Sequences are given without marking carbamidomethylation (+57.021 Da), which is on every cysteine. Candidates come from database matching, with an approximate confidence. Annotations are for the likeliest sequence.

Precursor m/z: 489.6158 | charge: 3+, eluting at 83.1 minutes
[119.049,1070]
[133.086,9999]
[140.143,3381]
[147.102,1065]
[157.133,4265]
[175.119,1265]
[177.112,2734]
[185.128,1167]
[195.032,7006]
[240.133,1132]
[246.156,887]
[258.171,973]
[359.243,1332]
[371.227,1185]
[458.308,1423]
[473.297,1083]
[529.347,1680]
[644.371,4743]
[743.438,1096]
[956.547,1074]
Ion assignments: [(175.119, "y1 +R"), (246.156, "y2 +A"), (359.243, "y3 +I"), (458.308, "y4 +V"), (529.347, "y5 +A"), (644.371, "y6 +D"), (743.438, "y7 +V"), (956.547, "y10 +AAA"), (185.128, "b2 +AL"), (157.133, "a2"), (240.133, "internal APA")]
Matches: {"ALSAPAAAAVDAVIAR": "99%"}
Calculated monoisotopic mass: 1465.8253 Da
Precursor mass error: +0.2 ppm
Cleavages seen: 9 of 15
Measured neutral mass: 1465.826 Da
Stretches of unproven order: A1-L2, S3-A6

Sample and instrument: Enzyme used for proteolysis: trypsin. Data were collected with HCD fragmentation on orbitrap.